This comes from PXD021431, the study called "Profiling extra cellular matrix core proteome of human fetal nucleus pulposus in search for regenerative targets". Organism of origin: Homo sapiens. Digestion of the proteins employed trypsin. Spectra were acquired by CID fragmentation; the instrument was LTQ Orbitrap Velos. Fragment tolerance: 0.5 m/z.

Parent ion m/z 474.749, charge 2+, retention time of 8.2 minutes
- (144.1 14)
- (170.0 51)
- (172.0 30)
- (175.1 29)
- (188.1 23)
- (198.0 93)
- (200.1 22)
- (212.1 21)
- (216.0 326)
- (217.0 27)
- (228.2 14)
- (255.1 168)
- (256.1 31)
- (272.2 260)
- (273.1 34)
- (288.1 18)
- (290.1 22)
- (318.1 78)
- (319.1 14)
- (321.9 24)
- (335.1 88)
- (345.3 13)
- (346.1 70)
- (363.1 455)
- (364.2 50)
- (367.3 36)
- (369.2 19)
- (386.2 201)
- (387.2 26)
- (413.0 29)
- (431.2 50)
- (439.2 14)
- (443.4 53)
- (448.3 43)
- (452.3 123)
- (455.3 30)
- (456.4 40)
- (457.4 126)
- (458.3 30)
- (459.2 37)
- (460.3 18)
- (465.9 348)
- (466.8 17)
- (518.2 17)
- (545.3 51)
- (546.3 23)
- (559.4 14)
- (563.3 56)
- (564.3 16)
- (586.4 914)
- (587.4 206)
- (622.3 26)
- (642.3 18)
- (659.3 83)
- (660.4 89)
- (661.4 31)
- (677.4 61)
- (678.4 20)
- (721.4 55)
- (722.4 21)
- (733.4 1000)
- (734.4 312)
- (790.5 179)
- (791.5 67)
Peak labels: 175.1: y1; 188.1: a2; 198.0: b2-H2O; 216.0: b2; 255.1: y2-NH3; 272.2: y2; 335.1: a3; 363.1: b3; 364.2: b3 M+1; 367.3: y6^2; 386.2: y3; 387.2: y3 M+1; 448.3: a4; 455.3: y4-H2O; 465.9: prec-H2O^2; 545.3: b5-H2O; 546.3: b5-H2O M+1; 563.3: b5; 564.3: b5 M+1; 586.4: y5; 587.4: y5 M+1; 659.3: b6-H2O; 660.4: b6-NH3; 661.4: b6-NH3 M+1; 677.4: b6; 678.4: b6 M+1; 733.4: y6; 734.4: y6 M+1; 790.5: y7; 791.5: y7 M+1
Call: [Carbamidomethyl]-TGFLSNPR
Estimated confidence: leaning